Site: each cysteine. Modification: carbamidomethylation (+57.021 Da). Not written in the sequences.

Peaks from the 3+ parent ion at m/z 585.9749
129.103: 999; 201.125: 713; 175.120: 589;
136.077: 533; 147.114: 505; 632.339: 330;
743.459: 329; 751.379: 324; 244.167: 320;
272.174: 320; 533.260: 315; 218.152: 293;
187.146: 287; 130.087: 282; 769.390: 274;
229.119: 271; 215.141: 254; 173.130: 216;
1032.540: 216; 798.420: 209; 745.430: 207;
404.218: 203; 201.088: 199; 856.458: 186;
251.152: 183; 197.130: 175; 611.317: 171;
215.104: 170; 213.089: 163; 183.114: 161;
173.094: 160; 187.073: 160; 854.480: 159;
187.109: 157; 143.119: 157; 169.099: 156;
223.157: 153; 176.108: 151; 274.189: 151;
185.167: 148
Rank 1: ELRPDGTLNQVEGEAK, probable
Modifications: none
Formula: C73H122N22O28
Theoretical neutral mass: 1754.8799 Da
Share of listed intensity explained: 40%
Bonds covered: 6 of 15
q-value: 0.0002
Source protein: Apolipoprotein D (Apod, P23593)
Protein positions: 80-95
Stretches of unproven order: E1-D5, G6-T7, L8-V11, G13-E14
Fragment assignments: 129.103 = y1-18, 130.087 = y1-17, 147.114 = y1, 201.125 = y2-17, 215.141 = a2, 218.152 = y2, 404.218 = y4, 533.260 = y5, 611.317 = b5, 751.379 = b7-18, 769.390 = b7

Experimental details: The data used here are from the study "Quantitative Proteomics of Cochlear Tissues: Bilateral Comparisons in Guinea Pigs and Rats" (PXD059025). The study's record names Rattus norvegicus and Cavia porcellus. The sample: run type: fraction series; material: cochlea (whole tissue); health: healthy; extract: SDS-PAGE in-gel trypsin digest; fraction: gel slice 2. Proteolytic enzyme: trypsin. Instrument = Q Exactive; fragmentation = HCD.